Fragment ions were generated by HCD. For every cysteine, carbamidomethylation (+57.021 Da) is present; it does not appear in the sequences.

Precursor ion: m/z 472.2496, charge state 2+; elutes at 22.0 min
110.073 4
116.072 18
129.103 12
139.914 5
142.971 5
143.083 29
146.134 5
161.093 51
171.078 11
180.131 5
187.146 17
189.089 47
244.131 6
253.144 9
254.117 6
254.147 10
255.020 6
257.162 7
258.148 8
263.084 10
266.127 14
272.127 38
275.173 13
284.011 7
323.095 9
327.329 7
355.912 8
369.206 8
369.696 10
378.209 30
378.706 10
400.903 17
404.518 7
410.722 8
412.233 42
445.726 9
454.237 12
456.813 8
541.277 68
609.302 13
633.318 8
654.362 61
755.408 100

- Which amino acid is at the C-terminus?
  Residue: lysine (K).

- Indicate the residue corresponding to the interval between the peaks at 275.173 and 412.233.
  Measured gap 137.060 versus residue mass 137.059: a match to histidine (H).

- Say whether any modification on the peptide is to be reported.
  Negative.

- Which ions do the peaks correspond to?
  110.073 -> imm H; 129.103 -> y1-H2O; 161.093 -> a2; 171.078 -> b2-H2O; 189.089 -> b2; 257.162 -> y2-H2O; 258.148 -> y2-NH3; 266.127 -> int HQ; 272.127 -> b3-H2O; 275.173 -> y2; 369.206 -> y6-H2O^2; 369.696 -> y6-NH3^2; 378.209 -> y6^2; 412.233 -> y3; 541.277 -> y4; 654.362 -> y5; 755.408 -> y6

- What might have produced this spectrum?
  STTLEHQK
Estimated confidence: 99%
Alternatives: -

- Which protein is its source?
  Eukaryotic translation initiation factor 3 subunit I (EIF3I, Q13347), residues 217 to 224.

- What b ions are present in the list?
  b2.

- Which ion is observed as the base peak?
  mz=755.408; ion=y6; description=the last 6 residues (TLEHQK), charge 1+